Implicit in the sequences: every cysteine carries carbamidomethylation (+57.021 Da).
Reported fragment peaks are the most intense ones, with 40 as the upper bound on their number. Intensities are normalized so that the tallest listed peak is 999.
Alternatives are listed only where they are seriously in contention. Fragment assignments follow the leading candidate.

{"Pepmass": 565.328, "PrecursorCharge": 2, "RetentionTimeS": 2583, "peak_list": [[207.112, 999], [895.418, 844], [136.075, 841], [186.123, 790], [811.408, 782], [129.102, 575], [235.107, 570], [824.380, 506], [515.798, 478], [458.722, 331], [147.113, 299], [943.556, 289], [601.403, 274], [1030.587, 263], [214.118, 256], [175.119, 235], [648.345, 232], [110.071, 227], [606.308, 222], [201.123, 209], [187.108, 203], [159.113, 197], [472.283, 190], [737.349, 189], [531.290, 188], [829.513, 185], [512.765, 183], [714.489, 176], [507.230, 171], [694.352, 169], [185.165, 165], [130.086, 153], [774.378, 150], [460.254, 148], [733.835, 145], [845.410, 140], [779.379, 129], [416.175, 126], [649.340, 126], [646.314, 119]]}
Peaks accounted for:
m/z 147.113: y1+ +K
m/z 601.403: y5+
m/z 714.489: y6+ +I
m/z 829.513: y7+ +D
m/z 943.556: y8+ +N
m/z 472.283: y8++
m/z 1030.587: y9+ +S
m/z 515.798: y9++
m/z 187.108: b2+ +VS
m/z 416.175: b4+ +ND
m/z 129.102: y1-H2O+
m/z 130.086: y1-NH3+
m/z 159.113: a2+
Putative IDs:
- VSNDIINKVK (high)
Theoretical neutral mass: 1128.6503 Da; Backbone bonds with an ion: 6 of 9; Neutral mass: 1128.641 Da; Order taken from the database: I6-V9
Probably mixed in: AYASMVSSADK/2 at m/z 565.26, with b2+ 235.107, y6+ 606.308, y7+ 737.349, y8+ 824.380, y9+ 895.418

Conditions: Enzymatic digestion was performed using trypsin. Fragmentation was carried out by HCD, with Orbitrap Exploris 480 as the instrument.